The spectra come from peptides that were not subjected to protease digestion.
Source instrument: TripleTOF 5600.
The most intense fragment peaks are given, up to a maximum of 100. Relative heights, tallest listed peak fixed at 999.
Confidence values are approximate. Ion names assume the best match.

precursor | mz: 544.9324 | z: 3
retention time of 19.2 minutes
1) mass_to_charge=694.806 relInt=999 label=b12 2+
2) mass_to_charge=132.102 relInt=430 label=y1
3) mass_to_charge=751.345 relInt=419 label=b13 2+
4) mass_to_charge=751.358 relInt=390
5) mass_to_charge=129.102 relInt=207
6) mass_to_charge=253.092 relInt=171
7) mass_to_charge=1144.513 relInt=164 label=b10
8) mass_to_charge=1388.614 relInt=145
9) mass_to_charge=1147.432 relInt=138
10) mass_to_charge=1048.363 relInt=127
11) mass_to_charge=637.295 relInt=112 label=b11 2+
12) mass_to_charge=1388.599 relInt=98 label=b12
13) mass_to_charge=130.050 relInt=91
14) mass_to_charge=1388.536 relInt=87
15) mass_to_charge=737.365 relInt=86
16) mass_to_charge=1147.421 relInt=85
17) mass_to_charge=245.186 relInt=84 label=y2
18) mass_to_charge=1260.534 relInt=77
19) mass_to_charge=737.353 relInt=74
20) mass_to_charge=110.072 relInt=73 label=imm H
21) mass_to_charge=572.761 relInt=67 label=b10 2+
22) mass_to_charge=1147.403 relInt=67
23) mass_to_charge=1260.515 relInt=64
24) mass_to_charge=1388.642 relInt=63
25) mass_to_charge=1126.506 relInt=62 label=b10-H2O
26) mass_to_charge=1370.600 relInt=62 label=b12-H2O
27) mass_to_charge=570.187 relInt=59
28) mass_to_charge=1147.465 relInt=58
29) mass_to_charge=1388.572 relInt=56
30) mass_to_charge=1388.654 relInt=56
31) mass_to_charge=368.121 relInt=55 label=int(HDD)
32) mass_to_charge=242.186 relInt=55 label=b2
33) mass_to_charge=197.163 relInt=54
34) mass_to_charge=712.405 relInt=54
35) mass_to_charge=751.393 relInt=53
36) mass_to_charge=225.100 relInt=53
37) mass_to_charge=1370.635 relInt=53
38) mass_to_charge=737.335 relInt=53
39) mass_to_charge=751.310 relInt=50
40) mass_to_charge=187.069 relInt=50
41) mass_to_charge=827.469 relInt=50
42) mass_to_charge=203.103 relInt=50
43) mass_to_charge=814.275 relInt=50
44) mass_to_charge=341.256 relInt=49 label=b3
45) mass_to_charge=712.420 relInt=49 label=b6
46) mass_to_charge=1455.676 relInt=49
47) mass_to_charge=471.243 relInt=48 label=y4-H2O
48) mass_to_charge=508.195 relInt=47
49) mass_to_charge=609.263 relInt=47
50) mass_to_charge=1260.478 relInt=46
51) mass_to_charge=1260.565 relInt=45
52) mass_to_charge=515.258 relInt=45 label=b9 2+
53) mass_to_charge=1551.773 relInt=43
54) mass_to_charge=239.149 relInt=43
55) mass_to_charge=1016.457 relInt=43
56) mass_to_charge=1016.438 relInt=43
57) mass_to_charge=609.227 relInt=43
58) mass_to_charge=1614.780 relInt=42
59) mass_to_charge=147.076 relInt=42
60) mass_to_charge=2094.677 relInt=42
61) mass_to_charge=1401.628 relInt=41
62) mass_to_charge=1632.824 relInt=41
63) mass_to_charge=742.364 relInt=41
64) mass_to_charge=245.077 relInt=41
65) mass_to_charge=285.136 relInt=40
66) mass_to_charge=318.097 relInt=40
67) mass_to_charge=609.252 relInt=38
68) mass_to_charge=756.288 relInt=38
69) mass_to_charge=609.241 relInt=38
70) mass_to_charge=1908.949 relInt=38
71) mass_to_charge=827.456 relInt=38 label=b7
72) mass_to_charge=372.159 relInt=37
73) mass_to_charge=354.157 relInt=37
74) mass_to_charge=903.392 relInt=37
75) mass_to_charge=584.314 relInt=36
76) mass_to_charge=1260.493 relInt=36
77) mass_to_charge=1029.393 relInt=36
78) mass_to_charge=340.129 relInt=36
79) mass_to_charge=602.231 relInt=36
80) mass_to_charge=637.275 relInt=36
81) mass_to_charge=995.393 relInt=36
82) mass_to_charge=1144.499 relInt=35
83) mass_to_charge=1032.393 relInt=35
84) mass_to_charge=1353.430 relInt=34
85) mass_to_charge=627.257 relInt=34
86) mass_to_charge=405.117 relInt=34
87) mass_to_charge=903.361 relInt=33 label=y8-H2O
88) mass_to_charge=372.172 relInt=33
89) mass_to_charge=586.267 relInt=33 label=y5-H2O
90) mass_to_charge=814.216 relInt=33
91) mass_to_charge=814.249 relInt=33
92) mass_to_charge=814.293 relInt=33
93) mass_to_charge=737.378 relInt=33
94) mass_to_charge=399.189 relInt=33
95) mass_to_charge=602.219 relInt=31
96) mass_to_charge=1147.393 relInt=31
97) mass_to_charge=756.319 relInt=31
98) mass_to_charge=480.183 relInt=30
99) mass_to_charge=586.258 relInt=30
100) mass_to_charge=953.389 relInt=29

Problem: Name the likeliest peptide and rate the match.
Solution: KLVSFHDDSDEDLL, probability 0.99